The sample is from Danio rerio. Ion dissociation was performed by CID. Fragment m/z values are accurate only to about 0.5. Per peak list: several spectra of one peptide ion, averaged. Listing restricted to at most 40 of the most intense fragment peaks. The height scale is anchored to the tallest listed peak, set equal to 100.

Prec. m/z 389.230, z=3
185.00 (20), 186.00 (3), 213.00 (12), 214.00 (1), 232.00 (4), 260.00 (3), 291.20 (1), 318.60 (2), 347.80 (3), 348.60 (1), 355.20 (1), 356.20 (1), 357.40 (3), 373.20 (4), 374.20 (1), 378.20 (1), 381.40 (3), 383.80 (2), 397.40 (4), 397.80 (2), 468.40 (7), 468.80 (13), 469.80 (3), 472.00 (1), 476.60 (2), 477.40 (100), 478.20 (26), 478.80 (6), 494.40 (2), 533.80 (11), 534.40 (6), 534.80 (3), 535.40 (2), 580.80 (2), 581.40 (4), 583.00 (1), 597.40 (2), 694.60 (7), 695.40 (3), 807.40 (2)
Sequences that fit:
1. VIC[+57.0215]VLSHPIK: near certain
Theoretical neutral mass: 1164.6689 Da | Matched intensity: 65% | Bonds covered: 6 of 9 | Order taken from the database: S6-H7, P8-K10
Peaks accounted for:
477.40  y8++
185.00  a2
213.00  b2
533.80  y9++
468.40  y8-H2O++
694.60  y6
581.40  y5
373.20  b3
397.40  y7++
357.40  y3
347.80  y6++
695.40  y6 isotope
374.20  b3 isotope